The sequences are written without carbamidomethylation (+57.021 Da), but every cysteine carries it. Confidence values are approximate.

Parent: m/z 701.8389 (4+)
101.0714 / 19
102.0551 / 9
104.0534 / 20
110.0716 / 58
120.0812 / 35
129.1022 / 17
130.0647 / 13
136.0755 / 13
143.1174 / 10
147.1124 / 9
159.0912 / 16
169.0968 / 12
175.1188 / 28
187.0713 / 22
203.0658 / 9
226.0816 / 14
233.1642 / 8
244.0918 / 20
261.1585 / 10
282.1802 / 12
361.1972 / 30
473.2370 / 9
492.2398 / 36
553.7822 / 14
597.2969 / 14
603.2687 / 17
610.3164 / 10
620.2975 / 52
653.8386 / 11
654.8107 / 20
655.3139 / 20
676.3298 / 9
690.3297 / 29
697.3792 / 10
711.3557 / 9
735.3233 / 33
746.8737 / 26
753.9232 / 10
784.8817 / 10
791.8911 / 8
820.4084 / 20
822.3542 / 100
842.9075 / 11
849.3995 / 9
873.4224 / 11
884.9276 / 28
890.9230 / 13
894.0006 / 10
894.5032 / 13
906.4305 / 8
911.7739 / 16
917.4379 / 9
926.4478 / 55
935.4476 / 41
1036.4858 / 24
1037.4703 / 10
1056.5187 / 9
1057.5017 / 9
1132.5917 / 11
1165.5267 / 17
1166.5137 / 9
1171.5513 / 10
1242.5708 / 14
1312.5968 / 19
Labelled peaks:
101.0714  immonium Q
102.0551  immonium E
104.0534  immonium M
110.0716  immonium H
120.0812  immonium F
159.0912  immonium W
175.1188  y_1
187.0713  b_2
203.0658  int(N[Deamidated]S)
233.1642  int(LF-CO)
244.0918  int(DQ)
261.1585  int(LF)
361.1972  y_2
492.2398  y_3
603.2687  y_4-NH3
610.3164  b_6-H2O
620.2975  y_4
690.3297  b_12^2
735.3233  y_5
746.8737  b_13^2
820.4084  b_14^2
822.3542  y_6
873.4224  y_21^3
884.9276  b_15^2
911.7739  y_22^3
917.4379  y_7-H2O
926.4478  b_16-H2O^2
935.4476  y_7
1036.4858  y_8
1165.5267  y_9
1312.5968  y_10
First choice: AN[Deamidated]SIQLREEAEHLFETLSDQMWR
ID confidence: confident
Elemental formula: C121H186N34O41S; Theoretical neutral mass: 2803.3235 Da; Cleavages seen: 13 of 22; Protein: Tektin-5 (TEKT5, Q96M29); Order taken from the database: S3-H12

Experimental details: This one is from Homo sapiens. Conditions of this sample: material: ejaculated spermatozoa. enzyme=trypsin. The fragmentation method was HCD.